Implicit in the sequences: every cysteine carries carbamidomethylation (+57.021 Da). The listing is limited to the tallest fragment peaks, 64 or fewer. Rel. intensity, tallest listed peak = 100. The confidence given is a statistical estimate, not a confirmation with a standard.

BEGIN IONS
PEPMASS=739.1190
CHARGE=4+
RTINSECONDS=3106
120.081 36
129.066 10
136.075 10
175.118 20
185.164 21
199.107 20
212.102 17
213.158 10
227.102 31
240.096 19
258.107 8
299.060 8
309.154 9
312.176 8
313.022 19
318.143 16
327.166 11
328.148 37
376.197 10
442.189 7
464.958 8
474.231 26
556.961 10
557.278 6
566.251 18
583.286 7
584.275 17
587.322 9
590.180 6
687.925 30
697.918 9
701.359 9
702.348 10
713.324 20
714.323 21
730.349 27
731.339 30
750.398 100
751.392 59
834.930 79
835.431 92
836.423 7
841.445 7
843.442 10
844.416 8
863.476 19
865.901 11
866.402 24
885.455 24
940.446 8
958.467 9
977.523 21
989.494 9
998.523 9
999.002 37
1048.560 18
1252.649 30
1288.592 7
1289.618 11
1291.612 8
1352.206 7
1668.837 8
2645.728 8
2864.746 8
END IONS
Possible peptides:
1) Q[Deamidated]QPTQFINPETPGYVGFANLPNQVHR | possible, 55%
2) QQ[Deamidated]PTQFINPETPGYVGFANLPNQVHR | unlikely, 35%
3) QQPTQFIN[Deamidated]PETPGYVGFANLPNQVHR | unlikely, 5%
The site of the modification is ambiguous.
From protein: Septin-2 (SEPTIN2, Q15019) | Position in protein: 4-29 | Neutral mass: 2952.447 Da
Peak annotations (top candidate):
120.081 → imm. F
136.075 → imm. Y
175.118 → y(1)
199.107 → internal PT
212.102 → internal NP
227.102 → internal PE
240.096 → b(2)-H2O
258.107 → b(2)
312.176 → y(2)
318.143 → internal PGY
327.166 → a(3)
328.148 → internal PET
442.189 → internal NPET
474.231 → internal PTQF
556.961 → y(15) 3+
566.251 → b(5)-H2O
701.359 → internal PTQFIN
713.324 → b(6)-H2O
731.339 → b(6)
750.398 → y(6)
834.930 → y(15) 2+
835.431 → y(15) 2+ M+1
844.416 → b(7)
863.476 → y(7)
885.455 → y(16) 2+
940.446 → b(8)-H2O
958.467 → b(8)
977.523 → y(8)
989.494 → y(18)-H2O 2+
1048.560 → y(9)
1252.649 → y(11)
1668.837 → y(15)

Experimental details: The biological material was derived from Homo sapiens. The peptides result from digestion with trypsin. The data were collected using HCD fragmentation.